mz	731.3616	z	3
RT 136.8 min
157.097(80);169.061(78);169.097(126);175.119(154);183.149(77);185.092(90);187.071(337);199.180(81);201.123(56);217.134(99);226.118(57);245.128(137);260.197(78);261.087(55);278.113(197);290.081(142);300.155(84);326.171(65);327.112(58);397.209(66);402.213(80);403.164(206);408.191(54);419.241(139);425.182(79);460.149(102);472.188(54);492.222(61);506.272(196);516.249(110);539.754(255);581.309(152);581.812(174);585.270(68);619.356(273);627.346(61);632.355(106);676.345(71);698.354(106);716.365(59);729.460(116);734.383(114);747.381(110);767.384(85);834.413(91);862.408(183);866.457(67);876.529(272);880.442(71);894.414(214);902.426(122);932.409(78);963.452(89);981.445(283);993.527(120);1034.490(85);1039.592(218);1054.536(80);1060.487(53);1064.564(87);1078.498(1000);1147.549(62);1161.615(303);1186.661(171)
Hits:
  LLC[+57.0215]ELSLGEVPSC[+57.0215]DLSPFR (0.99)
Modified residues: carbamidomethylation on C3 and carbamidomethylation on C13; Theoretical neutral mass: 2191.0653 Da; Precursor mass error: -1.1 ppm; Protein's organism: Dicentrarchus labrax
Ions assigned: y9 at 1078.50 | y8 at 981.45 | y5 at 619.36 | y9^2 at 539.75 | y7 at 894.41 | LC[+57.0215]E internal at 403.16 | y4 at 506.27 | y1 at 175.12 | y3 at 419.24 | y4-17^2 at 245.13 | y6 at 734.38 | b4 at 516.25 | b6-18 at 698.35 | PSC[+57.0215]D internal at 460.15 | a2 at 199.18 | y3-17 at 402.21 | EVP internal at 326.17 | b6 at 716.37 | y9-18 at 1060.49
Likely interfering peptide: EGIPALDNYLDKL, 2+, precursor 730.88. Ions: b2 at 187.07 | y2 at 260.20 | b3 at 300.16 | b4 at 397.21 | y7 at 880.44 | y8 at 993.53 | y9 at 1064.56 | y10 at 1161.62

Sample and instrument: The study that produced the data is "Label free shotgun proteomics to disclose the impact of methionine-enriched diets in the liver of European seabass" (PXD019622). The sample was prepared from Dicentrarchus labrax. Conditions of this sample: material: liver; time: 85 days of feeding. The peptides result from digestion with trypsin. Mass spectrometer: Q Exactive.